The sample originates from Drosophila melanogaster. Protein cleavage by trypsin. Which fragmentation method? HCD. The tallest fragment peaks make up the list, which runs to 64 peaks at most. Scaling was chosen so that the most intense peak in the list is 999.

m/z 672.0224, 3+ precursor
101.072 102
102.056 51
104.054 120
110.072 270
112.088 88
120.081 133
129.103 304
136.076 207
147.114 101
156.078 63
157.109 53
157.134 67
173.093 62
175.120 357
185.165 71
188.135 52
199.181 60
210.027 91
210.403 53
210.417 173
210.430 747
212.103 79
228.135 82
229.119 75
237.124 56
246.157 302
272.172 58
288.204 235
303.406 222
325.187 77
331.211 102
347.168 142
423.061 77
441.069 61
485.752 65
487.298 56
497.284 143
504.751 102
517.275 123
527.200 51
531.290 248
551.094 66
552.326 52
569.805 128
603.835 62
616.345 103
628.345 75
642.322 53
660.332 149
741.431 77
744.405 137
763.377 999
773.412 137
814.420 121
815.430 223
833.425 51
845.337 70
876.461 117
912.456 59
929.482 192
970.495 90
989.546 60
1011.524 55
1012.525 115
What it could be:
1. RGAGTKENPNLIPSAFDAR	90%
Modified residues: none | Molecular formula: C86H140N28O28 | Monoisotopic mass: 2013.0392 Da | Organism: Drosophila melanogaster
Annotation:
102.056,imm E
112.088,imm R-NH3
120.081,imm F
157.109,y_1-H2O
175.120,y_1
246.157,y_2
325.187,internal-PNL
504.751,b_10-NH3 2+
569.805,b_11 2+
763.377,y_7
814.420,b_8
876.461,y_8
929.482,y_18 2+
989.546,y_9